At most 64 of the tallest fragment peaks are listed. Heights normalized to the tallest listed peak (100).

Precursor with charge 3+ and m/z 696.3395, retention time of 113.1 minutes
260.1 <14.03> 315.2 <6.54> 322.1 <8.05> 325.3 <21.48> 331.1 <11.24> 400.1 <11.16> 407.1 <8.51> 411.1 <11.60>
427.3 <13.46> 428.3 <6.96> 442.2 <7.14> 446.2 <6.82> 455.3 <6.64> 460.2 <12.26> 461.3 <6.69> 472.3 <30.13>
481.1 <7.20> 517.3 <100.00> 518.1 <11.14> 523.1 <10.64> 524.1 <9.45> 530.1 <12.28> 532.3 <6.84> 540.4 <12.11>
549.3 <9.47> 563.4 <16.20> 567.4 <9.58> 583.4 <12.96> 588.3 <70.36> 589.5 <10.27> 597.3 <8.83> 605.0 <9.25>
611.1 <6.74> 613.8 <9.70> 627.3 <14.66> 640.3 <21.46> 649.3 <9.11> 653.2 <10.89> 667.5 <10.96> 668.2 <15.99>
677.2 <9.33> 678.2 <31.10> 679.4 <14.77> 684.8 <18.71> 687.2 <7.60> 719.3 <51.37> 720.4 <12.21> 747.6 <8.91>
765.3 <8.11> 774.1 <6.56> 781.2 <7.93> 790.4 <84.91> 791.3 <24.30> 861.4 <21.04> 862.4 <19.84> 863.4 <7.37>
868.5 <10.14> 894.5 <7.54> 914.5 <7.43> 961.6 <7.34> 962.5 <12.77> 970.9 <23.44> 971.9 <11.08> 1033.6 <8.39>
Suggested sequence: EGHSIEQLC[Carbamidomethyl]ATAAMAGEAIK
Match confidence: 0.99
Modifications: carbamidomethylation on C9
Chemical formula: C86H143N25O31S2
Calculated monoisotopic mass: 2085.9823 Da
Error: +6.9 ppm
Backbone bonds with an ion: 14 of 19
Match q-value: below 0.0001
Organism: Escherichia coli
Explained peaks: 517.3 y5+, 790.4 y8+, 588.3 y6+, 719.3 y7+, 791.3 y8+ iso1, 640.3 b12-H2O++, 861.4 y9+, 684.8 b13++, 563.4 b10++, 260.1 y2+, 460.2 y4+, 720.4 y7+ iso1, 411.1 b4+, 331.1 y3+, 518.1 y5+ iso1, 653.2 b6+, 613.8 b11++, 649.3 b12++, 597.3 y12++, 1033.6 y11+, 781.2 b7+, 894.5 b8+, 914.5 b18++, 442.2 y4-H2O+

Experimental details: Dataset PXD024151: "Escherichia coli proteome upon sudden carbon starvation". Species sampled: Escherichia coli. Experimental condition: material: cells. The proteins were cleaved with trypsin. Precursors were fragmented using CID; instrument: LTQ Orbitrap Elite. Fragment m/z values are accurate only to about 0.5.